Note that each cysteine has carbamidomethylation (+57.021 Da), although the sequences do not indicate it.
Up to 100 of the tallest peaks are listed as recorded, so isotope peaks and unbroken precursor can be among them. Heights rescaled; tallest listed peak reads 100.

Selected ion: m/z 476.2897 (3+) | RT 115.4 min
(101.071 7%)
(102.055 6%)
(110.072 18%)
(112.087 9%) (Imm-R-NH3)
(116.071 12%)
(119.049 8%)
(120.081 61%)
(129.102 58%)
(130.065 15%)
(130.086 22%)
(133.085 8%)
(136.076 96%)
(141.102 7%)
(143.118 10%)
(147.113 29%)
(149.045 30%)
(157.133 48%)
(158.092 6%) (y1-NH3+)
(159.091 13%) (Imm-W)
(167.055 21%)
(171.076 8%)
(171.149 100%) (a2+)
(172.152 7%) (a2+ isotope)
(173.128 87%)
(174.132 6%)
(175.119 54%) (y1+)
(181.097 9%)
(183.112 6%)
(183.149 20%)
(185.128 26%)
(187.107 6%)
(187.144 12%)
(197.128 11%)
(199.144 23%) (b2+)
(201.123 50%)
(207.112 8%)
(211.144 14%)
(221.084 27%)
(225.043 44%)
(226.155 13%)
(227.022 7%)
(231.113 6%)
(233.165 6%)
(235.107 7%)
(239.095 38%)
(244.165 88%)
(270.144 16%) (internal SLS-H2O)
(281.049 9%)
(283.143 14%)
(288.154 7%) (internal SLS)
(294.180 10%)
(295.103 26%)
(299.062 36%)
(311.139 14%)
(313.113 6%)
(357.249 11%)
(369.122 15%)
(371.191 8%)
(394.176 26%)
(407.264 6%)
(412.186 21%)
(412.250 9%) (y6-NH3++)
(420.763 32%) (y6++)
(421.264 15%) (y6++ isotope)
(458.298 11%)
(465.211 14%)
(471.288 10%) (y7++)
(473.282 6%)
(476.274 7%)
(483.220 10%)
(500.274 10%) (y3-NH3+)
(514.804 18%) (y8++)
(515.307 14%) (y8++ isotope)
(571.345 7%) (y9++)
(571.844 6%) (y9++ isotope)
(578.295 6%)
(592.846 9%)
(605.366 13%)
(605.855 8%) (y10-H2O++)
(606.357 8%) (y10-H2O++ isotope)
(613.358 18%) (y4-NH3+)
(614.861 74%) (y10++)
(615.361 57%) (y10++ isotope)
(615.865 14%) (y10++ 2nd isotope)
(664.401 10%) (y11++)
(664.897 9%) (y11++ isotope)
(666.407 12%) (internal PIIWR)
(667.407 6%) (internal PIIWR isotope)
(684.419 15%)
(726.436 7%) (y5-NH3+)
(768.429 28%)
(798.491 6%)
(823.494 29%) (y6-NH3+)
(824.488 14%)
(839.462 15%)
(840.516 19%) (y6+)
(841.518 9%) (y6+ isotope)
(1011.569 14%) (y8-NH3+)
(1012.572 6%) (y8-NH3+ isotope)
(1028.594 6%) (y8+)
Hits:
- VVSLSTPIIWRR: 0.99
Modified residues: none; Chemical formula: C66H111N19O16; Share of listed intensity explained: 34%; Cleavages seen: 7 of 11; From protein: Testis-specific Y-encoded-like protein 1 (TSPYL1, Q9H0U9); Protein positions: 348-359; Precursor neutral mass: 1425.847 Da

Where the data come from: Sample species: Homo sapiens. Experimental condition: material: fibroblast cells; treatment: interleukin 1-beta; extract: nuclear protein fraction; method: data-dependent LC-MS/MS, Q Exactive, label-free. Peptides were generated by digestion with trypsin. Precursors were fragmented using HCD.